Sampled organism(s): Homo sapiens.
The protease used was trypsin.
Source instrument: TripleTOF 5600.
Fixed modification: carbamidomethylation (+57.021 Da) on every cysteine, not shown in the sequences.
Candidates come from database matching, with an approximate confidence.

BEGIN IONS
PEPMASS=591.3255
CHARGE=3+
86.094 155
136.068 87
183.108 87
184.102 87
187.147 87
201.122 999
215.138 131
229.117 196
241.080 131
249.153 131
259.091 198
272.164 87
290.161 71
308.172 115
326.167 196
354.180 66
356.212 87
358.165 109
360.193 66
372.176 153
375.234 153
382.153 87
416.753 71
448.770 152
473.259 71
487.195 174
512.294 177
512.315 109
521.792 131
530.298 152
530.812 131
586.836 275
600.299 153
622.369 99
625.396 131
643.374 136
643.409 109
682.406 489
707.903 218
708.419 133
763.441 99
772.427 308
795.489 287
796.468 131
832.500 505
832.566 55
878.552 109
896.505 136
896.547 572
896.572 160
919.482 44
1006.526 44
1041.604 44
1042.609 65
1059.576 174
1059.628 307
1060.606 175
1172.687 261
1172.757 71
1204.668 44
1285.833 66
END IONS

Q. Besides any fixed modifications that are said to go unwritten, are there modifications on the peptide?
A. No, there is none to report.

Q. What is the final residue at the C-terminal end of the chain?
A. It is arginine (R).

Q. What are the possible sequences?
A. {"DLEEILYTLGLHLSR": "very high"}

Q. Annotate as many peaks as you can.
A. 86.094 is imm. L/I; 201.122 is a2; 215.138 is int TL; 229.117 is b2; 241.080 is int EE-H2O; 259.091 is int EE; 308.172 is int GLH; 358.165 is b3; 372.176 is int LEE; 375.234 is y3; 448.770 is y8++; 487.195 is b4; 512.294 is y4; 521.792 is y9-NH3++; 530.298 is y9++; 586.836 is y10++; 600.299 is b5; 643.374 is y11++; 682.406 is y6; 707.903 is y12++; 772.427 is y13++; 795.489 is y7; 896.547 is y8; 1041.604 is y9-H2O; 1059.576 is y9; 1172.687 is y10

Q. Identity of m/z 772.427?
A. The annotation at m/z 772.427 is y13++, which stands for the last 13 residues (EEILYTLGLHLSR), charge 2+.

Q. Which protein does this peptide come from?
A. Cell division cycle and apoptosis regulator protein 1 (CCAR1, Q8IX12), residues 944 to 958.

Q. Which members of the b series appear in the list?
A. b2, b3, b4 and b5.

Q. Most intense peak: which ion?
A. m/z 201.122 is labelled a2, which refers to the first 2 residues (DL), charge 1+, minus CO.